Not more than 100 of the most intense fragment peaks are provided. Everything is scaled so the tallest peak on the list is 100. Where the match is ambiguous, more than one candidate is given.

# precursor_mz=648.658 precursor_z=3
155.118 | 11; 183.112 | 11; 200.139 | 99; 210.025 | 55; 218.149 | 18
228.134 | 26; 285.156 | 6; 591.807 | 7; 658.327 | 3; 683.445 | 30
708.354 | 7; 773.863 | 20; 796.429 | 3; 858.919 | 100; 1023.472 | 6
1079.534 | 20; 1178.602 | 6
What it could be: {"NIGIC[Carbamidomethyl]AHVDAGKTTTTER": "high, 90%"}
Mods: carbamidomethylation on C5
Explained intensity: 67%
Bond coverage: 7 of 17
Protein's organism: Pseudomonas putida
Measured neutral mass: 1942.952 Da
Matched peaks: [(708.354, "y6"), (1079.534, "y10"), (1178.602, "y11"), (658.327, "y12(2+)"), (773.863, "y14(2+)"), (858.919, "y16(2+)"), (228.134, "b2"), (285.156, "b3"), (200.139, "a2")]

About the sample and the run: Taxon: Pseudomonas putida KT2440. Sample conditions: strain: PaW85 (KT2440 isogenic); material: whole cells; genotype: truA deletion; medium: M9 glucose + casamino acids; time: mid-log phase. Digestion was done with trypsin. MS used: LTQ Orbitrap XL.